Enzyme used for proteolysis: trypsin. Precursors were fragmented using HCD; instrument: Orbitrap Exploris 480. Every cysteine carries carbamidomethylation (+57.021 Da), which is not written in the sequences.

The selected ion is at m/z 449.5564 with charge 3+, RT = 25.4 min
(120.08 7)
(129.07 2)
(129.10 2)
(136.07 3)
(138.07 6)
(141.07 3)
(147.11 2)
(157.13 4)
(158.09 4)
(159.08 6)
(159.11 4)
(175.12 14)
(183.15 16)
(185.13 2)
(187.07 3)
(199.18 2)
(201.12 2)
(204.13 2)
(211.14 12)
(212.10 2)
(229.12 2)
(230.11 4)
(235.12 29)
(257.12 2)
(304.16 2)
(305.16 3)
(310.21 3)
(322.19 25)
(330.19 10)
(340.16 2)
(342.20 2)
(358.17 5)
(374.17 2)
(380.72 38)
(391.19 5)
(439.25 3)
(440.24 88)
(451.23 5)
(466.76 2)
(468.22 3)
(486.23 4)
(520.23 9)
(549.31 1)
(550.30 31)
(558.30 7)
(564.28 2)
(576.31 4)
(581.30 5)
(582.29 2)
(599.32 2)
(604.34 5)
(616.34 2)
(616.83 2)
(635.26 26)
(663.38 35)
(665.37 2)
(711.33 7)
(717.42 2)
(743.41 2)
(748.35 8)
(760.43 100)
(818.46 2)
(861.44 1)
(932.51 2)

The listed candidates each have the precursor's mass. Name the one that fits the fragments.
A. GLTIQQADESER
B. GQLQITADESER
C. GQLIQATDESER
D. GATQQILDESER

(D)

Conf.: 99%
Peak labels:
  129.07 b2
  158.09 y1-NH3
  175.12 y1
  212.10 b3-H2O
  230.11 b3
  304.16 y2
  340.16 b4-H2O
  358.17 b4
  374.17 y3-NH3
  391.19 y3
  468.22 b5-H2O
  486.23 b5
  520.23 y4
  581.30 b6-H2O
  582.29 b6-NH3
  599.32 b6
  635.26 y5
  748.35 y6
  861.44 y7